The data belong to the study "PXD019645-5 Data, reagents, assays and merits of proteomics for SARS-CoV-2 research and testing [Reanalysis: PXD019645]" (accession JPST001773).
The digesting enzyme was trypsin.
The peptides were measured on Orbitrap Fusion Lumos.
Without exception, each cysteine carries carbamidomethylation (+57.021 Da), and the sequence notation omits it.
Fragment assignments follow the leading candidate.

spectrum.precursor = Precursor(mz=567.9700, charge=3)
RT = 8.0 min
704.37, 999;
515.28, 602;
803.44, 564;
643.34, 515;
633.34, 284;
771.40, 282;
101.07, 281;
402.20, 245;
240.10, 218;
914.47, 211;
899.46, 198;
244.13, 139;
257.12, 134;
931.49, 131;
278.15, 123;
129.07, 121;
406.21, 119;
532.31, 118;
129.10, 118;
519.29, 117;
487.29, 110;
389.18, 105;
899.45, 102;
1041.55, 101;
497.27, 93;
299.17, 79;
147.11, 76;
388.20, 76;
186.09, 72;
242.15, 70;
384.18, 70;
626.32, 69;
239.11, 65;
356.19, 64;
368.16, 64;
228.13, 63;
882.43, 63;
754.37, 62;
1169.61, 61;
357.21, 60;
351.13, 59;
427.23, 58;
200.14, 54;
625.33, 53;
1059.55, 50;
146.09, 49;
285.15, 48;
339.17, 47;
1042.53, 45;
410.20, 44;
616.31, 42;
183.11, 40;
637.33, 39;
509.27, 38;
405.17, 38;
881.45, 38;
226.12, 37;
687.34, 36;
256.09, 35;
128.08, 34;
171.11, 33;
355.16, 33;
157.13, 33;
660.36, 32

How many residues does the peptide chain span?
Number of residues: 15.

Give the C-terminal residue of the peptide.
K, that is, lysine.

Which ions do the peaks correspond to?
- y1 +K, 147.11
- y2 +M, 278.15
- y3 +Q, 406.21
- y4 +L, 519.29
- y5 +N, 633.34
- y6 +A, 704.37
- y7 +V, 803.44
- y8 +Q, 931.49
- y9 +Q, 1059.55
- b2 +KD, 244.13
- b4 +SA, 402.20
- b5 +I, 515.28
- b6 +Q, 643.34
- b7 +Q, 771.40
- b8 +Q, 899.46
- y1-H2O, 129.10
- y3-H2O, 388.20
- y3-NH3, 389.18
- y5-NH3, 616.31
- y6-NH3, 687.34
- y8-NH3, 914.47
- y9-NH3, 1042.53
- b2-H2O, 226.12
- b4-H2O, 384.18
- b5-H2O, 497.27
- b6-H2O, 625.33
- b6-NH3, 626.32
- b7-NH3, 754.37
- b8-H2O, 881.45
- b8-NH3, 882.43
- a5, 487.29
- internal VA, 171.11
- internal AN, 186.09
- internal QV-CO, 200.14
- internal QV, 228.13
- internal IQ, 242.15
- internal QQ, 257.12
- internal VAN, 285.15
- internal QVA, 299.17
- internal QQV, 356.19
- imm. Q, 101.07

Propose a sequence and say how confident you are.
{"KDSAIQQQVANLQMK": "confident, 99%"}

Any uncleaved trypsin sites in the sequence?
Missed cleavages: 1; C-terminal to K1.

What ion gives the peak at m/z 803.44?
It is y7 at m/z 803.44: the last 7 residues (VANLQMK), charge 1+.

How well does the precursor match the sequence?
The error is +0.1 ppm relative to the theoretical m/z of 567.9699.

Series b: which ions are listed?
b2, b4, b5, b6, b7 and b8.